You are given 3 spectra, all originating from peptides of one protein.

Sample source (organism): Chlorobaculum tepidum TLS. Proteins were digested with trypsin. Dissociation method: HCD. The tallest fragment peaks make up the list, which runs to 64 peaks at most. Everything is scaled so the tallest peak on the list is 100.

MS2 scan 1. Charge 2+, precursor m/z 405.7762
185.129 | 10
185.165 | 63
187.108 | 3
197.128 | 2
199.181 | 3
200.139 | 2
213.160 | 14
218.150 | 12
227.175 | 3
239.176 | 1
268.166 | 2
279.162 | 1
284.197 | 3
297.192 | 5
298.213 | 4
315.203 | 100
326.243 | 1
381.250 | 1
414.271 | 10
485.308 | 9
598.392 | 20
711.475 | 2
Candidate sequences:
#1 VILAVPAK - 99%
Fragment ions: internal LA at 185.129; a2 at 185.165; internal VP at 197.128; internal IL-CO at 199.181; y2-H2O at 200.139; b2 at 213.160; y2 at 218.150; internal IL at 227.175; internal AVP at 268.166; internal LAV at 284.197; y3-H2O at 297.192; internal ILA at 298.213; y3 at 315.203; b3 at 326.243; internal LAVP at 381.250; y4 at 414.271; y5 at 485.308; y6 at 598.392; y7 at 711.475

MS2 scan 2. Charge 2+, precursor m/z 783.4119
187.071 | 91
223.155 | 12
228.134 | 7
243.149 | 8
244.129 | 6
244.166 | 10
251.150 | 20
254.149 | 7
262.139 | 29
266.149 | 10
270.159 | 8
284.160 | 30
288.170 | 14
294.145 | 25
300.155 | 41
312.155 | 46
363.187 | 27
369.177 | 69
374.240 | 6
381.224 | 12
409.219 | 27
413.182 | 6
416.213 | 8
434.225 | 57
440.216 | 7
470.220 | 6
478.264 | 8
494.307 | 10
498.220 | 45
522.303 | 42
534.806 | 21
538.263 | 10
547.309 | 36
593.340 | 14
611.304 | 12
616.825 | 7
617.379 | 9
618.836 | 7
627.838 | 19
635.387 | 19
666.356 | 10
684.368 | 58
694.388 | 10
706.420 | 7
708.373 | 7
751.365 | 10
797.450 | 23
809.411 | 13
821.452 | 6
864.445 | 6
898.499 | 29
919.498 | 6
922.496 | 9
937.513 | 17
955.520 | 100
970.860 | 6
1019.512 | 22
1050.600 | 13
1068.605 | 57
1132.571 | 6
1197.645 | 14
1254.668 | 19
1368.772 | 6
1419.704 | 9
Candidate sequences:
#1 (-17.03)-QSIGELGTIHIATDK - 99%
Fragment ions: internal GE at 187.071; internal IH-CO at 223.155; y2-H2O at 244.129; internal IH at 251.150; y2 at 262.139; a3 at 284.160; b3-H2O at 294.145; internal IGE at 300.155; b3 at 312.155; y3 at 363.187; b4 at 369.177; internal GTIH at 409.219; y4-H2O at 416.213; y4 at 434.225; y9++ at 478.264; b5 at 498.220; y10++ at 534.806; y5 at 547.309; b6 at 611.304; y12-H2O++ at 618.836; y12++ at 627.838; y6-H2O at 666.356; y6 at 684.368; b8-H2O at 751.365; y7 at 797.450; b9-H2O at 864.445; y8 at 898.499; y9-H2O at 937.513; y9 at 955.520; b10 at 1019.512; y10-H2O at 1050.600; y10 at 1068.605; y11 at 1197.645; y12 at 1254.668; b14 at 1419.704

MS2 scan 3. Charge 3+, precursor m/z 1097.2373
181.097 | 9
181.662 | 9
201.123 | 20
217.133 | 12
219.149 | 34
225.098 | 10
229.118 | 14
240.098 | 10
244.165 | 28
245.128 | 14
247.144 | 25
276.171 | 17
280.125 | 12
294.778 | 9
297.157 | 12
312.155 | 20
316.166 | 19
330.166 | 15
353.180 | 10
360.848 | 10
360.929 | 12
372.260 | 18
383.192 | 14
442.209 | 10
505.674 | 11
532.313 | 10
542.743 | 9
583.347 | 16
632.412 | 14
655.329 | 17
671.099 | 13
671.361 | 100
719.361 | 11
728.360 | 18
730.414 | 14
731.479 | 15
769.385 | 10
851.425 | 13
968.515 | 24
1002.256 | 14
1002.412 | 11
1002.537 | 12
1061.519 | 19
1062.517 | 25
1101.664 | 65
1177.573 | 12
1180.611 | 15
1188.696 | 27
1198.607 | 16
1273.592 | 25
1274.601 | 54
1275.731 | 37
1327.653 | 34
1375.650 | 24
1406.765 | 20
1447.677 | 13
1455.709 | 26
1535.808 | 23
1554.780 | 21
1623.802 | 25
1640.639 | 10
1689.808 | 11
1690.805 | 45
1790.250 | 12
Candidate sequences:
#1 FVEAALSHIETEQVSIEMSSPTTAVLFKPK - 99%
Fragment ions: internal LS at 201.123; a2 at 219.149; internal SH at 225.098; y2 at 244.165; b2 at 247.144; internal FK at 276.171; y3 at 372.260; internal PTTAVL at 583.347; y5 at 632.412; b12-H2O++ at 655.329; b13++ at 728.360; y6 at 731.479; b14-NH3++ at 769.385; b9 at 968.515; y10 at 1101.664; y11 at 1188.696; b11 at 1198.607; y12 at 1275.731; b12 at 1327.653; y13 at 1406.765; b13 at 1455.709; y14 at 1535.808; b14 at 1554.780; b15-H2O at 1623.802
Likely co-fragmented peptide: DLTATPFATPDGFADPAAAWR/2 at m/z 1096.03, with b2 at 229.118; b3 at 330.166; y6 at 671.361; y10 at 1061.519; y12 at 1273.592; y16 at 1689.808

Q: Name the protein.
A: Beta sliding clamp (dnaN, Q8KGG7).

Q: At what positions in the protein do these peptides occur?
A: VILAVPAK (17-24), QSIGELGTIHIATDK (93-107), FVEAALSHIETEQVSIEMSSPTTAVLFKPK (326-355).

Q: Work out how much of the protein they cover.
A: 14%, that is 53 of 374 residues.